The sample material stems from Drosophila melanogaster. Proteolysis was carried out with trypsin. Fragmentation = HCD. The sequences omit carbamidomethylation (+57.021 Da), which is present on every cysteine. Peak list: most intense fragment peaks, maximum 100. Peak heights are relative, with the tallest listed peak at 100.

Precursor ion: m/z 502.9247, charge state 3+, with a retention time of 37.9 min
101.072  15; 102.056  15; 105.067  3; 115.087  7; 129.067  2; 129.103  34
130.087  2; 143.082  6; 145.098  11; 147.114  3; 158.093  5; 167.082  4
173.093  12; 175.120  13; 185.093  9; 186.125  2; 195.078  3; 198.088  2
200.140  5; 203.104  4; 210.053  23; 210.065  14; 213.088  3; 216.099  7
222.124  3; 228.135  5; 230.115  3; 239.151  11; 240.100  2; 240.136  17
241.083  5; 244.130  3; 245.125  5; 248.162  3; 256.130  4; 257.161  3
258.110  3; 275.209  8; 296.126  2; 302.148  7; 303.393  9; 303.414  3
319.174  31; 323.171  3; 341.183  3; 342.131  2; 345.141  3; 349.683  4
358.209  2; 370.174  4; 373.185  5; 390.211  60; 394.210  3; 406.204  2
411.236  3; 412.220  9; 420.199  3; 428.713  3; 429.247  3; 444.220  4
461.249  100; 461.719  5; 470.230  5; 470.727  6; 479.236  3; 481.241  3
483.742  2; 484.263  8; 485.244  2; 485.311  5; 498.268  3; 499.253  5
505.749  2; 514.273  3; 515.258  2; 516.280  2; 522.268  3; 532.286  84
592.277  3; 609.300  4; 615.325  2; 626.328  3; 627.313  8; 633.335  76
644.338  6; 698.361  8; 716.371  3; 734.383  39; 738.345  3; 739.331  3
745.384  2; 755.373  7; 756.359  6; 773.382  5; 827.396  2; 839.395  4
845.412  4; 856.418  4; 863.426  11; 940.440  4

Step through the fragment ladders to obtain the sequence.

Neutral precursor mass: 1505.752 Da, from m/z 502.9247 at charge 3+.

From the C-terminus, the y series, with water plus one proton (19.018) as its origin:
y1 175.120: +156.102 = R
y3 319.174: +144.054 = a gap that could be G + S
y4 390.211: +71.037 = A
y5 461.249: +71.038 = A
y6 532.286: +71.037 = A
y7 633.335: +101.049 = T
y8 734.383: +101.048 = T
y9 863.426: +129.043 = E
Taking the last y ion from MH+ leaves 643.33 = a gap of unknown composition

For the b series, read from the N-terminus and start from a proton (1.007):
b2 257.161: +256.154 = a gap that could be K + Q
b3 358.209: +101.048 = T
b4 429.247: +71.038 = A
b5 516.280: +87.033 = S
b6 644.338: +128.058 = Q
b7 773.382: +129.044 = E

These singly charged ions give only part of the sequence: [256.154]TASQETTAAA[144.054]R.

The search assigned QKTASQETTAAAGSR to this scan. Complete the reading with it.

256.154 = QK (calculated 256.154)
144.054 = GS (calculated 144.053)
Total: 1505.743 Da calculated, 1505.752 Da from the precursor.

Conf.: high
Fragment annotation:
- 175.120: y1
- 319.174: y3
- 390.211: y4
- 461.249: y5
- 532.286: y6
- 633.335: y7
- 734.383: y8
- 863.426: y9
- 257.161: b2
- 358.209: b3
- 429.247: b4
- 516.280: b5
- 644.338: b6
- 773.382: b7
- 158.093: y1-NH3
- 245.125: y2-NH3
- 302.148: y3-NH3
- 373.185: y4-NH3
- 444.220: y5-NH3
- 222.124: y5-H2O²⁺
- 514.273: y6-H2O
- 515.258: y6-NH3
- 615.325: y7-H2O
- 716.371: y8-H2O
- 845.412: y9-H2O
- 239.151: b2-H2O
- 240.136: b2-NH3
- 341.183: b3-NH3
- 411.236: b4-H2O
- 412.220: b4-NH3
- 498.268: b5-H2O
- 499.253: b5-NH3
- 626.328: b6-H2O
- 627.313: b6-NH3
- 755.373: b7-H2O
- 756.359: b7-NH3
- 856.418: b8-H2O
- 428.713: b8-H2O²⁺
- 479.236: b9-H2O²⁺
- 101.072: a1
- 745.384: a7
- 115.087: int. AA-CO
- 129.067: int. AG
- 143.082: int. AA
- 145.098: int. TA-CO
- 173.093: int. TA
- 185.093: int. TT-H2O
- 198.088: int. SQ-H2O
- 203.104: int. TT
- 216.099: int. SQ
- 230.115: int. QE-CO
- 240.100: int. QE-H2O
- 244.130: int. TAA
- 258.110: int. QE
- 345.141: int. SQE
- 102.056: E immonium